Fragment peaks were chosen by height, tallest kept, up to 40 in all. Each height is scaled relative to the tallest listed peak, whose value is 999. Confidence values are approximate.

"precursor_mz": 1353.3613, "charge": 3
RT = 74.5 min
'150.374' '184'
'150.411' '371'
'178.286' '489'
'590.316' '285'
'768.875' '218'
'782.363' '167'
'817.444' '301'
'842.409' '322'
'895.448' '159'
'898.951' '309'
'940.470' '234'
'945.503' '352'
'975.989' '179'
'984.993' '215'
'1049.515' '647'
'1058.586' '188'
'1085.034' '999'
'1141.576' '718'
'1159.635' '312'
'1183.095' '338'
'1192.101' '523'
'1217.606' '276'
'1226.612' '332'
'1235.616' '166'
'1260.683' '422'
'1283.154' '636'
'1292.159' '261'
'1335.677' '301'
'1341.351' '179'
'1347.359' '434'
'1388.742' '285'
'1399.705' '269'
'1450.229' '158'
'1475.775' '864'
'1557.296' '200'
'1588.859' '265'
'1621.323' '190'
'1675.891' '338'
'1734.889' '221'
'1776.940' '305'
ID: LSAC[Carbamidomethyl]HNVLFTGHQAFLTAEALTSISQTTLQNLSNLEK [very strong, 99%]
Molecular formula: C177H285N49O58S | Monoisotopic mass: 4057.0579 Da | Mass error: +1.0 ppm | Bond coverage: 19 of 36 | Protein match: D-lactate dehydrogenase (ldhA, P52643) | Measured neutral mass: 4057.062 Da | Order not fixed by the main ion series: L1-V7, F9-A14, T17-A18, N31-L32, S33-K37
Annotation:
1085.034	b20^2
1475.775	y13
1141.576	b21^2
1049.515	b19^2
1283.154	b24-H2O^2
1192.101	b22^2
1347.359	prec-H2O^3
1260.683	y11
945.503	y8
1675.891	y15
1183.095	b22-H2O^2
1226.612	b23-H2O^2
842.409	b15^2
1159.635	y10
898.951	b16^2
1776.940	y16
1335.677	b25^2
817.444	y7
1388.742	y12
590.316	y5
1399.705	b26^2
1588.859	y14
1292.159	b24^2
940.470	b17-H2O^2
1734.889	b32^2
768.875	b14^2
984.993	b18^2
1557.296	b29^2
1621.323	b30^2
1058.586	y9
975.989	b18-H2O^2
782.363	b7
1235.616	b23^2
895.448	b8
1450.229	b27^2

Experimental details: Derived from Escherichia coli. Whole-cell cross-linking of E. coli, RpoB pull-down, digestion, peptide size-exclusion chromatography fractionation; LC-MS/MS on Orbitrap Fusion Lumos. Experimental condition: fraction: peptide SEC fraction 5. Proteolysis was carried out with trypsin. Instrument: Orbitrap Fusion Lumos (fragmentation by HCD).